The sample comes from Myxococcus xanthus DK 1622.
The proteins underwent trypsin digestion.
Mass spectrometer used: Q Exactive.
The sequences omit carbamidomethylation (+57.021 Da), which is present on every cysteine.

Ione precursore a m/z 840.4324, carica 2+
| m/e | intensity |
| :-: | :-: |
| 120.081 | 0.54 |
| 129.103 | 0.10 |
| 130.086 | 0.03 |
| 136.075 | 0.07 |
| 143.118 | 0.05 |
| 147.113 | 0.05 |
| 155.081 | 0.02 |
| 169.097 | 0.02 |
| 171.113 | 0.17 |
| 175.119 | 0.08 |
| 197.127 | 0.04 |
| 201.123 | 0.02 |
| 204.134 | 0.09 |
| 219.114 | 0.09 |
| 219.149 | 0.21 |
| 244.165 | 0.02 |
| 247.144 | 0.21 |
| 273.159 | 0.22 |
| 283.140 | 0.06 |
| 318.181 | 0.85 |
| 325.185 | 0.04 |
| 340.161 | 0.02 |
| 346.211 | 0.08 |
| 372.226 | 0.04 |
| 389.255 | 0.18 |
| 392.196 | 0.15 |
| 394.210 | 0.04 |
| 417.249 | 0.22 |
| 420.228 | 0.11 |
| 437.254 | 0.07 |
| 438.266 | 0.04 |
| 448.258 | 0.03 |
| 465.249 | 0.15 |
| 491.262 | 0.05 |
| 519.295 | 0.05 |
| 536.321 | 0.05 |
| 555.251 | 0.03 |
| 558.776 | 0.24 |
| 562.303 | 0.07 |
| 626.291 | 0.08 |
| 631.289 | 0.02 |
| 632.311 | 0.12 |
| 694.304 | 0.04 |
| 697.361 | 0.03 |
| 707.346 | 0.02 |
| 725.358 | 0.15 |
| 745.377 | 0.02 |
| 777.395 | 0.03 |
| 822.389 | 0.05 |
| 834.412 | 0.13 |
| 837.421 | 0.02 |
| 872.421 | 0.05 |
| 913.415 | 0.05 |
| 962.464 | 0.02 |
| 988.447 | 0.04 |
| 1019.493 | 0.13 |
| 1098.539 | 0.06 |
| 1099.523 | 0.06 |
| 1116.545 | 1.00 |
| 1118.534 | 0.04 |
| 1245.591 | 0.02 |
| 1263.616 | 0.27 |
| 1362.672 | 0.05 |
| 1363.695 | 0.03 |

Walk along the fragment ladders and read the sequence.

Converting the precursor at m/z 840.4324 (2+) to neutral mass gives 1678.850 Da.

Series: y; read from: C-terminus; start: water plus a proton (19.018):
y1 147.113: +128.095 = K
y2 204.134: +57.021 = G
y4 392.196: +188.062 = perhaps G + M, or S + T (order unknown)
y5 491.262: +99.066 = V
y6 562.303: +71.041 = A
y8 777.395: +215.092 = perhaps N + T, or Q + S (order unknown)
y9 834.412: +57.017 = G
y10 962.464: +128.052 = Q
y11 1019.493: +57.029 = G
y12 1116.545: +97.052 = P
y13 1263.616: +147.071 = F
y14 1362.672: +99.056 = V
MH+ - last y ion: 317.19 = a gap of unknown composition

The b series goes from the N-terminus, and its starting value is a proton (1.007):
b2 171.113: +170.106 = perhaps A + V, or G + L/I (order unknown)
b3 318.181: +147.068 = F
b4 417.249: +99.068 = V

What the steps support is {170.106}FVFPGQG{215.092}AV{188.062}GK; they leave the rest open.

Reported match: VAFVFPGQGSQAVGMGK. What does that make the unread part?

- VA: calculated 170.106, observed 170.106
- SQ: calculated 215.091, observed 215.092
- GM: calculated 188.062, observed 188.062
Peptide mass: 1678.850 Da (calculated).

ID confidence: firm
Assigned peaks: 120.081: Imm-F; 129.103: y1-H2O; 130.086: y1-NH3; 143.118: a2; 147.113: y1; 155.081: internal PG; 171.113: b2; 204.134: y2; 219.114: internal AF; 219.149: internal FV-CO; 247.144: internal FV; 283.140: internal PGQ; 318.181: b3; 340.161: internal PGQG; 389.255: a4; 392.196: y4; 394.210: internal FVF; 417.249: b4; 465.249: internal AFVF; 491.262: y5; 555.251: internal PGQGSQ; 558.776: y12++; 562.303: y6; 632.311: y13++; 777.395: y8; 834.412: y9; 962.464: y10; 1019.493: y11; 1098.539: y12-H2O; 1099.523: y12-NH3; 1116.545: y12; 1263.616: y13; 1362.672: y14